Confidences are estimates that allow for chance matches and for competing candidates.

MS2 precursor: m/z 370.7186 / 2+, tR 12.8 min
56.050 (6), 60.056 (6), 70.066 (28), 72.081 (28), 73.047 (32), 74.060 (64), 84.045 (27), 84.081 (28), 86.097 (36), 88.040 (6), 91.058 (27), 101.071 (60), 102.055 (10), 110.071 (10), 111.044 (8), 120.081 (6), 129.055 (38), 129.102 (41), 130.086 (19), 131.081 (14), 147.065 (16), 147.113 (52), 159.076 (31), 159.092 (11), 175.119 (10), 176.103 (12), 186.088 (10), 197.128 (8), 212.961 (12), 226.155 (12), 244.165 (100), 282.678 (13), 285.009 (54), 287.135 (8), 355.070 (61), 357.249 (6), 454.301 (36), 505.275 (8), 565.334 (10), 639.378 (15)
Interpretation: TGQPLPK 99%
Mass error: -0.3 ppm; Cleavages seen: 6 of 6; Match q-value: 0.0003; Source protein: Retinol dehydrogenase 13 (RDH13, F6PY02); Organism: Bos taurus; Neutral mass: 739.423 Da; Residues whose order the peaks leave open: none
Annotated peaks: 244.165: y2, 74.060: a1, 101.071: imm(Q), 147.113: y1, 129.102: y1-H2O, 454.301: y4, 86.097: imm(L/I), 159.076: b2, 70.066: imm(P), 84.081: imm(K-NH3), 84.045: imm(Q-NH3), 130.086: y1-NH3, 639.378: y6, 131.081: a2, 226.155: y2-H2O, 565.334: y5-NH3, 186.088: internal-GQ, 287.135: b3, 357.249: y3

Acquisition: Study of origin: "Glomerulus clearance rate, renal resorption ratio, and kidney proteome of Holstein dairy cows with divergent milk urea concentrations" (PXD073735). The material is from Bos taurus. Kidney cortex and medulla powder was lysed, separated by SDS-PAGE, and each lane cut into 10 slices for in-gel trypsin digestion. Peptides were run on EASY-nLC 1200 C18 nanoLC with a Q Exactive HF Orbitrap; slice data merged per animal. Experimental condition: strain: German Holstein; material: kidney cortex and medulla; medium: total mixed ration, 15% crude protein. The enzyme used for digestion was trypsin. The instrument in this experiment was Q Exactive HF.